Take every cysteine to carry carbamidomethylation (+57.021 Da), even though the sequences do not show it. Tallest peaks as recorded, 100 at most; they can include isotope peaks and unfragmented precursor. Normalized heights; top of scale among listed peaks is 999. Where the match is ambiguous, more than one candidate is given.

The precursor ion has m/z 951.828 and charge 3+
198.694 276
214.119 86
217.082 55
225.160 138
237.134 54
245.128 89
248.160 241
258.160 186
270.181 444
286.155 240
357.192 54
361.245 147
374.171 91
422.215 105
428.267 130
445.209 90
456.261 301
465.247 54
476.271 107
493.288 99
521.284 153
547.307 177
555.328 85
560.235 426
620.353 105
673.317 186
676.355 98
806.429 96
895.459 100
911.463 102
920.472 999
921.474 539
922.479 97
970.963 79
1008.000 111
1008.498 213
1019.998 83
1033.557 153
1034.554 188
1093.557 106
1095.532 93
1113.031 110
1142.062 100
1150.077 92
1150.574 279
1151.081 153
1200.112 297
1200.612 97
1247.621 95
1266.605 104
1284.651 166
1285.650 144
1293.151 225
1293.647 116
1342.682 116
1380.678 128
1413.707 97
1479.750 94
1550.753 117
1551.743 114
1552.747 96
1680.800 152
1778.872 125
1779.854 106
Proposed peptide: AVVWVNGIHVVEHEGGHLPFEADITK [0.99]
Modified residues: none
Molecular formula: C131H197N35O37
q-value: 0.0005
Source protein: Beta-glucuronidase (Gusb, P06760)
Residues: 130-155
Taxon: Rattus norvegicus
Observed mass: 2852.462 Da
Peptide ends: one end was not made by the enzyme
Matched peaks: 248.160 -> y2+ | 270.181 -> b3+ | 361.245 -> y3+ | 374.171 -> internal-PFE | 422.215 -> internal-NGIH | 428.267 -> a4+ | 445.209 -> internal-PFEA | 456.261 -> b4+ | 465.247 -> internal-HVVE | 476.271 -> y4+ | 547.307 -> y5+ | 555.328 -> b5+ | 560.235 -> internal-PFEAD | 673.317 -> internal-PFEADI | 676.355 -> y6+ | 920.472 -> y8+ | 921.474 -> y8+ M+1 | 922.479 -> y8+ M+2 | 1008.000 -> y18++ | 1008.498 -> y18++ M+1 | 1033.557 -> y9+ | 1034.554 -> y9+ M+1 | 1150.077 -> y21++ | 1284.651 -> y12+ | 1285.650 -> y12+ M+1 | 1413.707 -> y13+ | 1550.753 -> y14+ | 1551.743 -> y14+ M+1 | 1552.747 -> y14+ M+2 | 1778.872 -> y16+

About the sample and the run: The origin of the sample is Rattus norvegicus. Experimental condition: method: nanoLC-MS/MS, data-dependent acquisition, label-free. Proteins were subjected to digestion with trypsin.